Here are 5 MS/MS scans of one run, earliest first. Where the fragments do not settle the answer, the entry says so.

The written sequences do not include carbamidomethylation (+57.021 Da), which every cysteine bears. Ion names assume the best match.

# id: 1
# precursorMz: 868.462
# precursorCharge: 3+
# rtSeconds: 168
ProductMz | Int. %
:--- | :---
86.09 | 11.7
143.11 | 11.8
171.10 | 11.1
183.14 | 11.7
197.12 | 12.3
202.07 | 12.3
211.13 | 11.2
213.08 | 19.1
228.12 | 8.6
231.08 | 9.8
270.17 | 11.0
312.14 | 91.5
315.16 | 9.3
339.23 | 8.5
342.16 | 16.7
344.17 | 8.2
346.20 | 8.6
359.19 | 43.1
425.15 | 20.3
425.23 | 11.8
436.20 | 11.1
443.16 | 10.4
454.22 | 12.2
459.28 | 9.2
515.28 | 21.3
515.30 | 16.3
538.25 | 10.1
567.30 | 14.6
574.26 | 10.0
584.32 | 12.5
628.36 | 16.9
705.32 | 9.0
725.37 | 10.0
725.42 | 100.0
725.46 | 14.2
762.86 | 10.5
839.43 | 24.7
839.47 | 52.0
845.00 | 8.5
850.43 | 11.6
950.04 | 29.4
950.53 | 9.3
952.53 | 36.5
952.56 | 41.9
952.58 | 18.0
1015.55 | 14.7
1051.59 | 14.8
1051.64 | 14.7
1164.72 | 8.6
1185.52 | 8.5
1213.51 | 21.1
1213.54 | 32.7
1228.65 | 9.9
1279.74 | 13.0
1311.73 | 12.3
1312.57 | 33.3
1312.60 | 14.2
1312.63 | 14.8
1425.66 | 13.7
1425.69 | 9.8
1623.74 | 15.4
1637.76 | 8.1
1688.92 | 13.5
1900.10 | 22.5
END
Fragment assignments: 950.04 = y17 2+, 213.08 = b2-H2O, 1015.55 = y18 2+, 1688.92 = y15, 443.16 = b4-H2O, 574.26 = b5, 1228.65 = y11, 950.53 = y17 2+ iso1, 459.28 = y4, 705.32 = b6, 346.20 = y3, 845.00 = y15 2+
Call: ETETLMPLPIHLAHQ(deam)LTFALAQK
Match confidence: favoured
Other possibilities: n/a

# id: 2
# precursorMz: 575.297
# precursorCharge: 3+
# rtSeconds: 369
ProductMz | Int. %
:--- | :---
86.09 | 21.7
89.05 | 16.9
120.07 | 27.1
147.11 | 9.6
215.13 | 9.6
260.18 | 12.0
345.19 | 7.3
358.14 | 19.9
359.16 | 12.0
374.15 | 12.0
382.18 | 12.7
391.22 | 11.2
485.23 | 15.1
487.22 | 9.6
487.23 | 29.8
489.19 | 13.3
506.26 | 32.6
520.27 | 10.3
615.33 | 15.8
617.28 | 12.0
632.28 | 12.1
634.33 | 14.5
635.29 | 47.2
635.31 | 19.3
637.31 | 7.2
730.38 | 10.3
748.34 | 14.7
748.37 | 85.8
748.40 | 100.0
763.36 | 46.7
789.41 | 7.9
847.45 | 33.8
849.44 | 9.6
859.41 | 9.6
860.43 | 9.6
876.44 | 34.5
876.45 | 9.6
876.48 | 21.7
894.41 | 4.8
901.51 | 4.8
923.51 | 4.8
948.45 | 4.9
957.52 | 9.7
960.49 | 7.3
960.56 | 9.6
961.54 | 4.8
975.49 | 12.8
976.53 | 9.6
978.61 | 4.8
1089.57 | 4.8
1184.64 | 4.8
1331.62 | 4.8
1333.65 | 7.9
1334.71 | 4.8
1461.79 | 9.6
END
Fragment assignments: 748.40 = y6, 763.36 = b6, 847.45 = y7, 506.26 = y4, 86.09 = L/I immonium, 635.31 = y5, 634.33 = b5, 489.19 = internal LEDM, 975.49 = b8, 382.18 = b6 2+, 617.28 = y5-H2O, 391.22 = y3, 730.38 = y6-H2O, 957.52 = b8-H2O, 147.11 = y1, 859.41 = b7-NH3, 876.45 = b7, 960.56 = y8, 1461.79 = y12, 1333.65 = y11, 1089.57 = y9
Call: FNKPFELVLEDMLK at M+1
Match confidence: probable
Other possibilities: n/a
Molecular formula: C81H127N17O22S
Bonds covered: 10 of 13

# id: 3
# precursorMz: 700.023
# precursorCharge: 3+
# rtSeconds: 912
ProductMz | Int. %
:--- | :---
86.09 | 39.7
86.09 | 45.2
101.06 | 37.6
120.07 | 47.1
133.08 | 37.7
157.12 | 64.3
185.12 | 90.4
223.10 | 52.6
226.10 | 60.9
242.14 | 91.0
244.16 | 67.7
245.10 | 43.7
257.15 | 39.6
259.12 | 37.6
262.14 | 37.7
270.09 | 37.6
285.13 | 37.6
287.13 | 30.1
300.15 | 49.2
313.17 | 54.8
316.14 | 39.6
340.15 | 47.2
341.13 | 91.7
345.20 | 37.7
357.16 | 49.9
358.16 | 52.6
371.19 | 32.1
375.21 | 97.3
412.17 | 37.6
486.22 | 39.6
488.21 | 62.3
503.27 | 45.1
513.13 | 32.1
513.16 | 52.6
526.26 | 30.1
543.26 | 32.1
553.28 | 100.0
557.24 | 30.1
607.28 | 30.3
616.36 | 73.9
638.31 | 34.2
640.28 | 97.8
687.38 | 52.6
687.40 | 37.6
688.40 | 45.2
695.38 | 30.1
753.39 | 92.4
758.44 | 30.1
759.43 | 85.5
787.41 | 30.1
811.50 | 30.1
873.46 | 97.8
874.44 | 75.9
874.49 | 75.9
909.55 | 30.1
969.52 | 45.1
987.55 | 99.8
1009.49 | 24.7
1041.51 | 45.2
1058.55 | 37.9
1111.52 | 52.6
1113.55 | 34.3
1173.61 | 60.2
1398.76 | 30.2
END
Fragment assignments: 553.28 = b6, 873.46 = y8, 375.21 = y3, 242.14 = b3, 185.12 = b2, 759.43 = y7 iso1, 616.36 = y5, 1111.52 = b11, 357.16 = b4, 86.09 = L/I immonium, 688.40 = y6 iso1, 503.27 = y4, 969.52 = y9-NH3, 262.14 = y2, 687.40 = y6, 758.44 = y7
Call: ALGDPVFPQDALDAALQIDK at M+1
Match confidence: favoured
Other possibilities: n/a

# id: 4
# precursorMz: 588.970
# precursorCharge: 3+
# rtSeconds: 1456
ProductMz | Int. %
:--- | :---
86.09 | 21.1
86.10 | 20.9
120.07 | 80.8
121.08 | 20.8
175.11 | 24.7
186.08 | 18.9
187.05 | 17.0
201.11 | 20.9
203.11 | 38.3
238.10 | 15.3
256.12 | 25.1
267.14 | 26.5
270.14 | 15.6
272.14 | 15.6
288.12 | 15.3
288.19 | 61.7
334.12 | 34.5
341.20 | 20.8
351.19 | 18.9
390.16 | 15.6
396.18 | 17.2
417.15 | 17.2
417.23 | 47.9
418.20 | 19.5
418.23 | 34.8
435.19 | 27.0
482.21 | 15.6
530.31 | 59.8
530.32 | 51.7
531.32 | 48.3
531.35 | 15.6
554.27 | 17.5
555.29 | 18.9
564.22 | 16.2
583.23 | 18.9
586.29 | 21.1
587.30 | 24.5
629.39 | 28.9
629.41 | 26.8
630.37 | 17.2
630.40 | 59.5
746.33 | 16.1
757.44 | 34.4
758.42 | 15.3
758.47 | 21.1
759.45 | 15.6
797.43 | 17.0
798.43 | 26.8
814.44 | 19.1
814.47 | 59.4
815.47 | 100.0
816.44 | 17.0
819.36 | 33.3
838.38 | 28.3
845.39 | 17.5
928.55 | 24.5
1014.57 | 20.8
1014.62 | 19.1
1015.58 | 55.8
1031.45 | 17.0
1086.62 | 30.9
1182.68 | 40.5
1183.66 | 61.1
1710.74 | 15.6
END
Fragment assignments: 815.47 = y7, 1183.66 = y11, 1015.58 = y9, 530.32 = y4, 417.23 = y3, 819.36 = b8-H2O, 1086.62 = y10, 629.39 = y5, 798.43 = y7-NH3, 928.55 = y8, 86.10 = L/I immonium, 797.43 = y7-H2O, 758.42 = y6
Call: ADFFTPASLGQ(deam)VLEIR
Match confidence: favoured
Other possibilities: ADFFTPASLGQVLEIR at M+1 (outside chance)
The 1 Da shift has two readings: isotope or deamidation.
Organism: Helicobacter pylori

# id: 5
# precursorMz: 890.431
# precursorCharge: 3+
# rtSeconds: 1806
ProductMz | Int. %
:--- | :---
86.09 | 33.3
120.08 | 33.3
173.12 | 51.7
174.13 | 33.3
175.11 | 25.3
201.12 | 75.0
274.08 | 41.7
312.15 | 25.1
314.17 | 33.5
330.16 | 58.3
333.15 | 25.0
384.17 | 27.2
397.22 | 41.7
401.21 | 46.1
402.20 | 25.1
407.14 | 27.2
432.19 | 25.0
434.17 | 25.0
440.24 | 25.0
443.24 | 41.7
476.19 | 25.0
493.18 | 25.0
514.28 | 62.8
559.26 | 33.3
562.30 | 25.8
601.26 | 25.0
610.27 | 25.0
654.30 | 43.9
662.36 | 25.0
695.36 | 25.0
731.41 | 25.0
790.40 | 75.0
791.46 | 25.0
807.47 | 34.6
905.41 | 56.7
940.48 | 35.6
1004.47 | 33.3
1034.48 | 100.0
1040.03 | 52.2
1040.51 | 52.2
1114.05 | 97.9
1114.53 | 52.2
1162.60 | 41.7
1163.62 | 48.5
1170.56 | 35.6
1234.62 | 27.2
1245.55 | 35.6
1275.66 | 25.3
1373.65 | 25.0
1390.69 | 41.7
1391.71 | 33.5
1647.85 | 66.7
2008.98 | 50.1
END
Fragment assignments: 1034.48 = y8, 1114.05 = y19 2+, 201.12 = b2, 790.40 = b7, 1647.85 = y14, 330.16 = b3, 905.41 = y7, 1040.51 = y18 2+, 2008.98 = b18, 401.21 = y3, 443.24 = b4, 1162.60 = y9, 1390.69 = y11, 940.48 = b17 2+, 1170.56 = y20 2+, 1391.71 = y11 iso1, 1004.47 = b9-H2O, 175.11 = y1, 1275.66 = y10, 312.15 = b3-H2O, 1373.65 = y11-NH3
Call: SLELFAETMGSLN(deam)LKEDEFLPER
Match confidence: probable
Other possibilities: n/a
Molecular formula: C118H185N27O41S
Bonds covered: 15 of 22
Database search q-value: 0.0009
Organism: Helicobacter pylori

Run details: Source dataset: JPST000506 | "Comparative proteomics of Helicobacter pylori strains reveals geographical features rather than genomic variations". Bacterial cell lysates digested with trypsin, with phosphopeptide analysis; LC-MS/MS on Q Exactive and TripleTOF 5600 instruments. The sample: organism: Helicobacter pylori. The digesting enzyme was trypsin.